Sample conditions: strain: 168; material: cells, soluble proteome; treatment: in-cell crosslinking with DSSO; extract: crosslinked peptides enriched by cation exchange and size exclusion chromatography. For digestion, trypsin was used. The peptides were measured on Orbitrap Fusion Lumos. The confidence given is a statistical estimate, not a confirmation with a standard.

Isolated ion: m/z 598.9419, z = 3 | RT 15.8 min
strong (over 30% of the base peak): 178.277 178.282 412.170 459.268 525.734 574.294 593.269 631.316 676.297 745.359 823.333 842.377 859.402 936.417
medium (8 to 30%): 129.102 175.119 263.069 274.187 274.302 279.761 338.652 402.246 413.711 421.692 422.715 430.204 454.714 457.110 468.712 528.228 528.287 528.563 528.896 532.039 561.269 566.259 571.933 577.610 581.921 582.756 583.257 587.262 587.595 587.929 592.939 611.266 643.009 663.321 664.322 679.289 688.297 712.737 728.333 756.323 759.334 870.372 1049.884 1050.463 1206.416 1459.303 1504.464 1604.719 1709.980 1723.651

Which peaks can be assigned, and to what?
y1 +R 175.119
y2 +V 274.187
y5 +NGE 574.294
y6 +G 631.316
y7 +N 745.359
y8 +N 859.402
y8 2+ 430.204
b5 561.269
b6 +D 676.297
b6 2+ 338.652
b7 +M(+15.99) 823.333
b7 2+ 412.170
b8 +I 936.417
b8 2+ 468.712
b9 +N 1050.463
b9 2+ 525.734
b10 2+ +N 582.756
b11 2+ +G 611.266
y7-NH3 728.333
y8-NH3 842.377
y8-NH3 2+ 421.692
b7-CH4SO 759.334
prec-CH4SO 3+ 577.610
prec-H2O 3+ 592.939
prec-NH3 3+ 593.269
internal DM(+15.99) 263.069
b10 2+ isotope 583.257

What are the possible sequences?
KGEM(+15.99)VDM(+15.99)INNGNGEVR (confidence 0.99)

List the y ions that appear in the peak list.
y1, y2, y5, y6, y7 and y8.